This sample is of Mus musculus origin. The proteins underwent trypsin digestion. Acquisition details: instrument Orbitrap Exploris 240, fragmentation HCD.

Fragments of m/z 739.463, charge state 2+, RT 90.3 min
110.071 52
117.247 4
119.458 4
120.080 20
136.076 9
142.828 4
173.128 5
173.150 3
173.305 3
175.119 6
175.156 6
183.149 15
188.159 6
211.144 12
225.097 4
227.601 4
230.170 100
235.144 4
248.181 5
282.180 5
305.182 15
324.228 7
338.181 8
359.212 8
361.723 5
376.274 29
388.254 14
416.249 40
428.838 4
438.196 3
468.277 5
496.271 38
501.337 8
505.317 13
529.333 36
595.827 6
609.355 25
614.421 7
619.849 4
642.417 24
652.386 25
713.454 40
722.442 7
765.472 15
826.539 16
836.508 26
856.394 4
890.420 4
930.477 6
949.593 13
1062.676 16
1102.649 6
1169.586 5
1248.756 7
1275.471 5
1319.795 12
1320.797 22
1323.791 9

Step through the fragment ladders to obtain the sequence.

Precursor: m/z 739.463; charge: 2+; neutral mass: 1476.911 Da.

y fragments, read from the C-terminus, starting with one water and one proton (19.018):
y1 376.274: +357.256 = K(+229.16)
y2 505.317: +129.043 = E
y3 652.386: +147.069 = F
y4 765.472: +113.086 = L/I
y5 836.508: +71.036 = A
y6 949.593: +113.085 = L/I
y7 1062.676: +113.083 = L/I
From the last y ion up to MH+: 415.24 = W with the terminal +229.16

Reading from the N-terminal end, the b series starts at a proton (1.007):
b1 416.249: +415.242 = W with the terminal +229.16
b2 529.333: +113.084 = L/I
b3 642.417: +113.084 = L/I
b4 713.454: +71.037 = A
b5 826.539: +113.085 = L/I
b7 1102.649: +276.110 = maybe E + F; order not shown
Delta mass, final b ion to full peptide (MH+ minus water): 357.26 = K(+229.16)

It matches (tmt)-WLLALFEK(tmt), which is 1476.911 Da by calculation. Caveat: nothing in these steps tells L from I.

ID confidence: 0.99
Interpreted peaks:
376.274 y1+
505.317 y2+
652.386 y3+
765.472 y4+
836.508 y5+
949.593 y6+
1062.676 y7+
416.249 b1+
529.333 b2+
642.417 b3+
713.454 b4+
826.539 b5+
1102.649 b7+
388.254 a1+
501.337 a2+
614.421 a3+
120.080 F immonium
230.170 intact tag